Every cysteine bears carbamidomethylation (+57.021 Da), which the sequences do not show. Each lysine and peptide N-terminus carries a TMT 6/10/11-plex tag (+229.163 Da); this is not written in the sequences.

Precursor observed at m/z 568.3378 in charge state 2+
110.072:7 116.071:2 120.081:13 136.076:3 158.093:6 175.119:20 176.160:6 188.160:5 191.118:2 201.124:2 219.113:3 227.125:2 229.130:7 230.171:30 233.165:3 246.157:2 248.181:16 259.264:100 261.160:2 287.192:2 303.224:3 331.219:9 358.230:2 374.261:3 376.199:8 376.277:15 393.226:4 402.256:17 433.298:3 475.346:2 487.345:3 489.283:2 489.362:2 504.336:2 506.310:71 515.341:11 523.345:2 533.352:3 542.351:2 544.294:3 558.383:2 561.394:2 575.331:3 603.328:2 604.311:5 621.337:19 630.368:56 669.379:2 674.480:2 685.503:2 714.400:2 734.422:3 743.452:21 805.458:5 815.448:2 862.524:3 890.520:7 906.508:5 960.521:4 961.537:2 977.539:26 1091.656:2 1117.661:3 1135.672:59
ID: TAIN[Deamidated]IFAR [0.99]
Mods: deamidation on N4
Molecular formula: C49[13C]4H87N12[15N]O14
Explained intensity: 62%
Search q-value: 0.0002
Protein: Spore germination lipase LipC (lipC, P42969)
Location: 41-48
Precursor neutral mass: 1134.661 Da
Stretches of unproven order: none
Fragment matches:
y4+	506.310
p+	1135.672
b4+	630.368
intact tag	230.171
b5+	743.452
y1+	175.119
y5+	621.337
b2+	402.256
Imm-F	120.081
b3+	515.341
b1+	331.219
y3-NH3+	376.199
y2-NH3+	229.130
b6+	890.520
y1-NH3+	158.093
y5-NH3+	604.311
y7+	805.458
y3+	393.226
a3+	487.345
a1+	303.224
a2+	374.261
y6+	734.422
a6+	862.524
internal FA	219.113
internal IF-CO	233.165
internal FA-CO	191.118
y2+	246.157
y4-NH3+	489.283
internal IF	261.160

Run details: The sample material stems from Bacillus subtilis PY79. Recorded for this sample: strain: PY79; material: mature spores; extract: high pH reversed-phase peptide fraction; fraction: 5. The proteins had been digested by trypsin. The instrument used was Orbitrap Fusion.